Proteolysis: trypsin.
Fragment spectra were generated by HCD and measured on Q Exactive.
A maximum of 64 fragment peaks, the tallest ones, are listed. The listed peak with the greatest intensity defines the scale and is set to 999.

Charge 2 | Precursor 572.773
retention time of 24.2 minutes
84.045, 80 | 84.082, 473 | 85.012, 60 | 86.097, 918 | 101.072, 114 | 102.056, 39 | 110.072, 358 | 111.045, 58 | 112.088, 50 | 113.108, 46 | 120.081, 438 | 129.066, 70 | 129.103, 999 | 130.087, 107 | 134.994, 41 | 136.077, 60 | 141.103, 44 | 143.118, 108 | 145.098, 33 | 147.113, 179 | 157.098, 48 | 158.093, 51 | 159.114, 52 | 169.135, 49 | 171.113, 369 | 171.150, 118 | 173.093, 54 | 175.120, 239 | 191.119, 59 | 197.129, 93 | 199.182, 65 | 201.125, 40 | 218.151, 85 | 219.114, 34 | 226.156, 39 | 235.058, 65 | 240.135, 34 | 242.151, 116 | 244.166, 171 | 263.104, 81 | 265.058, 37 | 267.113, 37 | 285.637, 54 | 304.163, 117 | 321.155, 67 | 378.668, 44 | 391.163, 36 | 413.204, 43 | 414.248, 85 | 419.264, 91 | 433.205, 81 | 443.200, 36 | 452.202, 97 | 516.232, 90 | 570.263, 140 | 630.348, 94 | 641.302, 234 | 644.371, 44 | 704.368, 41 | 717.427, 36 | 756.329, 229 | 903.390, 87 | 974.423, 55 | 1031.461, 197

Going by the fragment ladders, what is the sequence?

A neutral mass of 1143.531 Da follows from the precursor at m/z 572.773 with charge 2+.

Starting from water plus a proton (19.018), the y series reads from the C-terminus:
y1 175.120: +156.102 = R
y2 304.163: +129.043 = E
y3 433.205: +129.042 = E
y4 570.263: +137.058 = H
y5 641.302: +71.039 = A
y6 756.329: +115.027 = D
y7 903.390: +147.061 = F
y? 1031.461: +128.071 = possibly Q, or A + G (order not shown)
What is left from the last y ion to MH+: 113.08 = L/I

b ions: N-terminus first, starting mass one proton (1.007):
b2 171.113: +170.106 = possibly A + V, or G + L/I (order not shown)
b3 242.151: +71.038 = A

Across the two ladders, b 171.113 to the complement of y 1031.461: 57.03 = G

The matching peptide is IGAFDAHEER; 1143.531 Da is its calculated mass. The mass differences alone cannot distinguish L from I.

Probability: 99%
Annotated peaks:
mz,ion
175.120,y1
304.163,y2
433.205,y3
570.263,y4
641.302,y5
321.155,y5^2+
756.329,y6
378.668,y6^2+
903.390,y7
452.202,y7^2+
1031.461,y9
516.232,y9^2+
171.113,b2
242.151,b3
158.093,y1-17
443.200,y7-18^2+
143.118,a2
101.072,int(GA-28)
129.066,int(GA)
191.119,int(AF-28)
219.114,int(AF)
263.104,int(FD)
391.163,int(GAFD)
84.045,E-18 immonium
86.097,L/I immonium
102.056,E immonium
110.072,H immonium
112.088,R-17 immonium
120.081,F immonium